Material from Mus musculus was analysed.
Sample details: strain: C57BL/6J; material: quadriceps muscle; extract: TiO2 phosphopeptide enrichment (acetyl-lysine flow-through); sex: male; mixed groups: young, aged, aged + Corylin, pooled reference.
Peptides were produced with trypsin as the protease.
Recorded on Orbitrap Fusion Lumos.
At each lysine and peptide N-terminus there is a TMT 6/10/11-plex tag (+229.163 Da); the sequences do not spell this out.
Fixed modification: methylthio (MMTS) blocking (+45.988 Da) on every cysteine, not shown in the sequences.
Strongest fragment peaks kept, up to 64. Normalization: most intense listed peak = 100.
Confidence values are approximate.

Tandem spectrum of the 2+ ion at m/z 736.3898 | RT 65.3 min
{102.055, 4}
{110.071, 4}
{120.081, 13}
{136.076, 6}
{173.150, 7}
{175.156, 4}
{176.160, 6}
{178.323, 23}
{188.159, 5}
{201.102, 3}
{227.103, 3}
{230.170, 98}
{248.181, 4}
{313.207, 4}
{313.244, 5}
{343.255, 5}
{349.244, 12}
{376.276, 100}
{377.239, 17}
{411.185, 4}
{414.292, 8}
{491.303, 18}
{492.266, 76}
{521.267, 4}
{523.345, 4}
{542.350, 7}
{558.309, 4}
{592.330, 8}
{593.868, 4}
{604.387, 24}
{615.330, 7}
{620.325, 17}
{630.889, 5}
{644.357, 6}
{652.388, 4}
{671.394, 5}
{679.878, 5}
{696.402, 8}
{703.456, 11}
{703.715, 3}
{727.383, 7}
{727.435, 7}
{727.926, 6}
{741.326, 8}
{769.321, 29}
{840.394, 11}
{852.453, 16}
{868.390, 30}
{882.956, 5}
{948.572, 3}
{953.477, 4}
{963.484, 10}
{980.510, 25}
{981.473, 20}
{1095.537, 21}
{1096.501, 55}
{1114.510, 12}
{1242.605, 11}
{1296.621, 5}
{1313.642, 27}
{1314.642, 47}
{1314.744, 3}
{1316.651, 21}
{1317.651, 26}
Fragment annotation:
* 376.276 = y1
* 230.170 = cleaved tag
* 492.266 = b2
* 1096.501 = b7
* 868.390 = b5
* 769.321 = b4
* 980.510 = y6
* 604.387 = y3
* 1095.537 = y7
* 981.473 = b6
* 491.303 = y2
* 620.325 = b3
* 377.239 = b1
* 852.453 = y5
* 120.081 = imm. F
* 349.244 = a1
* 840.394 = a5
* 703.456 = y4
* 963.484 = y6-NH3
* 741.326 = a4
* 592.330 = a3
* 727.383 = p-H2O 2+
* 953.477 = a6
Potential peptides:
1. FDQCVLDK (99%)
PTMs: only the fixed ones | Elemental formula: C59[13C]8H108N12[15N]2O18S2 | Theoretical neutral mass: 1470.7617 Da | Error: +2.3 ppm | Backbone bonds with an ion: 7 of 7 | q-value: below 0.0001